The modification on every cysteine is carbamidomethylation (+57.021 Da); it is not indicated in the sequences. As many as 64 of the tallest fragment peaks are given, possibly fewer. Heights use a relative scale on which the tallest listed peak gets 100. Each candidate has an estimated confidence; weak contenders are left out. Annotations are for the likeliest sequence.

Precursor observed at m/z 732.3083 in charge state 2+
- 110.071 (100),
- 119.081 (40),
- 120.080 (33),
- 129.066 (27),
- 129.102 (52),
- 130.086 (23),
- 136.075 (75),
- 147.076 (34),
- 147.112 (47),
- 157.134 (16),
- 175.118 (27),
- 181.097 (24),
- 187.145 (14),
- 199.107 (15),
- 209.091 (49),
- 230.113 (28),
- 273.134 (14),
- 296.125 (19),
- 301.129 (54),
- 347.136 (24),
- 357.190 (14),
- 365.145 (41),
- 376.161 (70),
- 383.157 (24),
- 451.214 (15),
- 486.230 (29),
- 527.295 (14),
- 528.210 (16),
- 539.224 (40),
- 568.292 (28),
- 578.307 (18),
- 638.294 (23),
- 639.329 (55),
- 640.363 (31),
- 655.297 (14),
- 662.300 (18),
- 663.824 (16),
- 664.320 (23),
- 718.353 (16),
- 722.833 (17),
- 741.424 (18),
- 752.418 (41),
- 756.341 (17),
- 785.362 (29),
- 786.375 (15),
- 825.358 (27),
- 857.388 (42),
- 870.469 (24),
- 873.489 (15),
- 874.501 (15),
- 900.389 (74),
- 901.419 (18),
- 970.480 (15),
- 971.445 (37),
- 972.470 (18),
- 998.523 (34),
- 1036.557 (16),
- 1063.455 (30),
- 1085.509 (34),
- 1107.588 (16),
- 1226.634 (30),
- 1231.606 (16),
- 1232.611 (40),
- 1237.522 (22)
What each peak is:
imm. H	110.071
imm. F	120.080
imm. Y	136.075
a2+	199.107
b2-H2O+	209.091
b3-H2O+	296.125
y3+	376.161
b4-H2O+	383.157
y4+	539.224
y5+	638.294
y6+	785.362
y7+	900.389
y8+	1063.455
y10+	1237.522
Proposed peptide: EPSSYDFVYHYG
Confidence in the match: 99%
Competing matches: none
Intensity explained: 32%; Residues whose order the peaks leave open: E1-P2, H10-G12
Likely also present: RIQEITEQLDITTSEYEK (3+), giving y1+ 147.112, b4+ 527.295, y5+ 655.297, b6+ 741.424, y6+ 756.341, y7+ 857.388, b7+ 870.469, y8+ 970.480, b8+ 998.523, b10+ 1226.634

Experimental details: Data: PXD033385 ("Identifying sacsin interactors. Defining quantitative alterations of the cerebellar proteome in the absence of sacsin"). The study covers Homo sapiens and Mus musculus. The sample: strain: C57BL/6; material: cerebellum; genotype: wild type; extract: whole tissue lysate (8 M urea); method: Orbitrap Exploris 480. The digesting enzyme was trypsin. Spectra were acquired by HCD fragmentation.